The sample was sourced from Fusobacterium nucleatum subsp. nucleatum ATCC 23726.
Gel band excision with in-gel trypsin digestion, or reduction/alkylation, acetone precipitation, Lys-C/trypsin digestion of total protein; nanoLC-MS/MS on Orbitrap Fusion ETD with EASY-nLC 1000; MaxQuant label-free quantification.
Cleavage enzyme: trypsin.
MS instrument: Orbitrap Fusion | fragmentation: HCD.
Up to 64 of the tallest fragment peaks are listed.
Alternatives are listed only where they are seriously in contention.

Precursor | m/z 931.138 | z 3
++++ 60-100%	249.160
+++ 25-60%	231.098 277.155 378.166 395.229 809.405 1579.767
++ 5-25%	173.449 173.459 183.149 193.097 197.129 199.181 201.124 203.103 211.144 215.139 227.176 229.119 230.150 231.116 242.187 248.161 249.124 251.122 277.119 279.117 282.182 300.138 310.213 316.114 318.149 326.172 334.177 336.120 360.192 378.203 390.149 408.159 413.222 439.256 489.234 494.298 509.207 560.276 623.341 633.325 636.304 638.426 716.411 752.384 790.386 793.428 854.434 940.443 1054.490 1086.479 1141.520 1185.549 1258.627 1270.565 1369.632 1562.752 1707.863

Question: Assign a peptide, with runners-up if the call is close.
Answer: YLTEFMVSLKPLVESNMGEEVFTK
Posterior probability: 99%

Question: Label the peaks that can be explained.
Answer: 183.149: internal-PL-CO, 197.129: internal-LT-H2O, 201.124: internal-SL, 203.103: internal-TE-CO, 211.144: internal-PL, 215.139: internal-LT, 229.119: internal-VE, 230.150: y2-H2O+, 231.098: internal-TE, 231.116: internal-MV, 242.187: internal-LK, 248.161: y2+, 249.124: internal-FT, 249.160: a2+, 251.122: internal-FM-CO, 277.119: internal-EF, 277.155: b2+, 279.117: internal-FM, 300.138: internal-MVS-H2O, 310.213: internal-PLV, 316.114: internal-GEE, 318.149: internal-MVS, 360.192: b3-H2O+, 378.166: internal-TEF, 378.203: b3+, 390.149: internal-EFM-H2O, 395.229: y3+, 408.159: internal-EFM, 439.256: internal-PLVE, 489.234: b4-H2O+, 494.298: y4+, 509.207: internal-TEFM, 623.341: y5+, 636.304: b5-H2O+, 752.384: y6+, 790.386: y14++, 809.405: y7+, 854.434: y15++, 940.443: y8+, 1054.490: y9+, 1141.520: y10+, 1270.565: y11+, 1369.632: y12+, 1562.752: y14-NH3+, 1579.767: y14+, 1707.863: y15+